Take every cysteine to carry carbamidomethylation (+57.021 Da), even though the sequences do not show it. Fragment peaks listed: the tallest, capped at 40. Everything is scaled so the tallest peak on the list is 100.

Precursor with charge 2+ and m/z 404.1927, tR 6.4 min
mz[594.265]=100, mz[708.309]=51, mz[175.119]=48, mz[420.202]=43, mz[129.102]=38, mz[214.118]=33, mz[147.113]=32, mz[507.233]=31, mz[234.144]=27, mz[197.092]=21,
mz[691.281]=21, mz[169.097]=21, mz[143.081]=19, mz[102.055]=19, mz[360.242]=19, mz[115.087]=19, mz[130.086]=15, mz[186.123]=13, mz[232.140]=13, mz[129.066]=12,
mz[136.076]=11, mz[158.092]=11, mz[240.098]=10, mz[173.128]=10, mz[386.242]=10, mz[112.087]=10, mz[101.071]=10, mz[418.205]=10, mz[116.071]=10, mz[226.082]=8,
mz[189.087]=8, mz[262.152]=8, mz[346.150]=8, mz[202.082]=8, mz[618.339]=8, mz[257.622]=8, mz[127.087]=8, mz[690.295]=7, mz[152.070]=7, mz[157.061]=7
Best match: VNSSGMGR (0.99)
Mods: none
Precursor error: +0.4 ppm
Cleavages seen: 6 of 7
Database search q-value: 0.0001
Neutral mass: 806.371 Da
Order not shown by the fragments: G5-M6
Identified fragments: 112.087 R-NH3 immonium | 158.092 y1-NH3 | 175.119 y1 | 186.123 a2 | 197.092 b2-NH3 | 202.082 internal NS | 214.118 b2 | 232.140 y2 | 346.150 y3-NH3 | 420.202 y4 | 507.233 y5 | 594.265 y6 | 690.295 y7-H2O | 691.281 y7-NH3 | 708.309 y7

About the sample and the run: Sampled organism(s): Marchantia polymorpha. Sample details: run type: fraction series; material: thallus with rhizoids; pooled conditions: Tak-1, Tak-2, Mpfer-1, Mpmri-1; extract: strong cation exchange fractionation; fraction: SCX fraction 5. Digested with trypsin. The mass spectrometer used was Q Exactive Plus, with HCD as the fragmentation method.